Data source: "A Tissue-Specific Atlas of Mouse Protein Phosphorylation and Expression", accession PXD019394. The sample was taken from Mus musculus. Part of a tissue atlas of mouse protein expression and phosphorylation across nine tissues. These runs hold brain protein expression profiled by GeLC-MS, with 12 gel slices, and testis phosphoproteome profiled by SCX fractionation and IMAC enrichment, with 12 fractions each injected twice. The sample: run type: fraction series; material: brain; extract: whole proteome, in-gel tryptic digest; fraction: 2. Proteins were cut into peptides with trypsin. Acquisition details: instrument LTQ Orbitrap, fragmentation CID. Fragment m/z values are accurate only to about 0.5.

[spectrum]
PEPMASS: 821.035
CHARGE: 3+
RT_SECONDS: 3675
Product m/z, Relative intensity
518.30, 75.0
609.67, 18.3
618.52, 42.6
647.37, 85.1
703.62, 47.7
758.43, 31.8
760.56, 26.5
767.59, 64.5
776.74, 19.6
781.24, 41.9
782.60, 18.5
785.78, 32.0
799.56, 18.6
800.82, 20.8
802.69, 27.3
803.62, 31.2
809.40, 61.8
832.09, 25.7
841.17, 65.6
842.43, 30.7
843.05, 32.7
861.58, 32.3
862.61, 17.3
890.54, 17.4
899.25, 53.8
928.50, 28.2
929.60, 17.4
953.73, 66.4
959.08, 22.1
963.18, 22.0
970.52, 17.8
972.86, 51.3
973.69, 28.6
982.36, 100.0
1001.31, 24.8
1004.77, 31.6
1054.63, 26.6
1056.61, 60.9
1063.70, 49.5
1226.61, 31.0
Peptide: GYDYGPQFQGIC[Propionamide]EATLEGEQGK (confidence 0.70)
Assignments:
- y5, 518.30
- y11²⁺, 618.52
- y6, 647.37
- y13²⁺, 703.62
- y7, 760.56
- y14²⁺, 767.59
- b7, 781.24
- b14²⁺, 800.82
- y15-H2O²⁺, 832.09
- y15²⁺, 841.17
- b15-H2O²⁺, 842.43
- y8, 861.58
- y8 M+1, 862.61
- b16-H2O²⁺, 899.25
- b8, 928.50
- b8 M+1, 929.60
- y17²⁺, 953.73
- b17²⁺, 972.86
- y18²⁺, 982.36
- b18²⁺, 1001.31
- y19-H2O²⁺, 1054.63
- b9 or b19-H2O²⁺, 1056.61
- y19²⁺, 1063.70
- b11, 1226.61